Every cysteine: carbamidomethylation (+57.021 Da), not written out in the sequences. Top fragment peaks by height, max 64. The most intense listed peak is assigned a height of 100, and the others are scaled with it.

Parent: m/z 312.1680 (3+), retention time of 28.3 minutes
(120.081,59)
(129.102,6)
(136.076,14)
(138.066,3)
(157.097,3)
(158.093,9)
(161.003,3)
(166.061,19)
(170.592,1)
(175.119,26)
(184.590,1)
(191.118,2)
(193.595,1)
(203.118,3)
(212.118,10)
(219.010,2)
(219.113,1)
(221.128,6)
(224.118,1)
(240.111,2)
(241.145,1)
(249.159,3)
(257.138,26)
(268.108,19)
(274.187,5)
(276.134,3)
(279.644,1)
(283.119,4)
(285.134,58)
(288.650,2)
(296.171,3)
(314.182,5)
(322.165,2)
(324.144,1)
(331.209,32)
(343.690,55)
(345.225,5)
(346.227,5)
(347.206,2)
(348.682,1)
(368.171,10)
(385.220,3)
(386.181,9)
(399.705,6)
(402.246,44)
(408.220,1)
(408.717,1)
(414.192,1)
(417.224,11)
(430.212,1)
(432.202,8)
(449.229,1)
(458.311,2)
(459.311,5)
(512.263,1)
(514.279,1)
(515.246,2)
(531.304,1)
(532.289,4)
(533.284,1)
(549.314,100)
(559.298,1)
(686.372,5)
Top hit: TFHFAGVR [near certain]
Precursor mass error: +0.1 ppm; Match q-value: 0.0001; Observed mass: 933.482 Da
What each peak is: [(175.119, "y1 +R"), (274.187, "y2 +V"), (331.209, "y3 +G"), (402.246, "y4 +A"), (549.314, "y5 +F"), (686.372, "y6 +H"), (343.690, "y6(2+)"), (417.224, "y7(2+) +F"), (386.181, "b3 +TFH"), (193.595, "b3(2+)"), (158.093, "y1-NH3"), (314.182, "y3-NH3"), (385.220, "y4-NH3"), (532.289, "y5-NH3"), (368.171, "b3-H2O"), (184.590, "b3-H2O(2+)"), (221.128, "a2"), (129.102, "int. GV-CO"), (157.097, "int. GV"), (191.118, "int. FA-CO"), (219.113, "int. FA"), (257.138, "int. FH-CO"), (276.134, "int. FAG"), (285.134, "int. FH"), (432.202, "int. FHF"), (120.081, "imm. F")]

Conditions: The sample: organism: Metallosphaera javensis; material: whole cells; treatment: none (host monoculture). The proteins had been digested by trypsin. The instrument was Orbitrap Exploris 480, and the fragmentation method was HCD.